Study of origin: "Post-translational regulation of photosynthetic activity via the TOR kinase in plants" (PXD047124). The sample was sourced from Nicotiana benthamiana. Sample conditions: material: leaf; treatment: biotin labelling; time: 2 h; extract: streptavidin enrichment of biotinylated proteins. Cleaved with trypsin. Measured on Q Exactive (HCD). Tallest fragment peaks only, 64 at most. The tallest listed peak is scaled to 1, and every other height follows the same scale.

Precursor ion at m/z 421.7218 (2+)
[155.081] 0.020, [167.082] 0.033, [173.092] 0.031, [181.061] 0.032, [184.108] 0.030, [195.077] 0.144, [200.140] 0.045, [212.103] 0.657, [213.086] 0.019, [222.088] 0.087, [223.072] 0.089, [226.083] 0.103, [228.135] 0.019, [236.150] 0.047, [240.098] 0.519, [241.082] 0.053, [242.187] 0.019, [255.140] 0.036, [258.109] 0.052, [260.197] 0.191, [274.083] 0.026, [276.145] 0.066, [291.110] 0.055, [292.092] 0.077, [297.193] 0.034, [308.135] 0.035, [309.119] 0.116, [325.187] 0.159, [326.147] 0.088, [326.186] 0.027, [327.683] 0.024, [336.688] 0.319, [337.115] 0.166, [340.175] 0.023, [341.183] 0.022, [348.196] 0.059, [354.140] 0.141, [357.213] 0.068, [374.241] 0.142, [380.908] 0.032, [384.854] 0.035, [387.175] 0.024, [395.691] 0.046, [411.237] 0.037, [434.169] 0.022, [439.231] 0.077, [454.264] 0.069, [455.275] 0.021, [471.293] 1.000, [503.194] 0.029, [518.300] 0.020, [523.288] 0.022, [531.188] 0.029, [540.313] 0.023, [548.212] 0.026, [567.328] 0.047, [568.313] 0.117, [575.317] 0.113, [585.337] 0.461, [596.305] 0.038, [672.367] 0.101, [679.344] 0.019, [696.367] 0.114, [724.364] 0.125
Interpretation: EQNPNIK (confidence 99%)
Modified residues: none
Formula: C35H59N11O13
Mass error: -0.4 ppm
Precursor neutral mass: 841.429 Da
Matched peaks:
[155.081] 0.020 [?], [167.082] 0.033 [?], [173.092] 0.031 [?], [181.061] 0.032 [?], [184.108] 0.030 [internal-NP-CO], [195.077] 0.144 [?], [200.140] 0.045 [internal-NI-CO], [212.103] 0.657 [internal-NP], [213.086] 0.019 [?], [222.088] 0.087 [?], [223.072] 0.089 [?], [226.083] 0.103 [?], [228.135] 0.019 [internal-NI], [236.150] 0.047 [y4++], [240.098] 0.519 [b2-H2O], [241.082] 0.053 [b2-NH3], [242.187] 0.019 [y2-H2O], [255.140] 0.036 [?], [258.109] 0.052 [b2], [260.197] 0.191 [y2], [274.083] 0.026 [?], [276.145] 0.066 [?], [291.110] 0.055 [?], [292.092] 0.077 [?], [297.193] 0.034 [?], [308.135] 0.035 [?], [309.119] 0.116 [?], [325.187] 0.159 [internal-PNI], [326.147] 0.088 [internal-NPN], [326.186] 0.027 [?], [327.683] 0.024 [?], [336.688] 0.319 [?], [337.115] 0.166 [?], [340.175] 0.023 [?], [341.183] 0.022 [?], [348.196] 0.059 [?], [354.140] 0.141 [b3-H2O], [357.213] 0.068 [y3-NH3], [374.241] 0.142 [y3], [380.908] 0.032 [?], [384.854] 0.035 [?], [387.175] 0.024 [?], [395.691] 0.046 [?], [411.237] 0.037 [?], [434.169] 0.022 [?], [439.231] 0.077 [internal-NPNI], [454.264] 0.069 [y4-NH3], [455.275] 0.021 [?], [471.293] 1.000 [y4], [503.194] 0.029 [?], [518.300] 0.020 [?], [523.288] 0.022 [?], [531.188] 0.029 [?], [540.313] 0.023 [?], [548.212] 0.026 [?], [567.328] 0.047 [?], [568.313] 0.117 [y5-NH3], [575.317] 0.113 [?], [585.337] 0.461 [y5], [596.305] 0.038 [?], [672.367] 0.101 [?], [679.344] 0.019 [?], [696.367] 0.114 [y6-NH3], [724.364] 0.125 [?]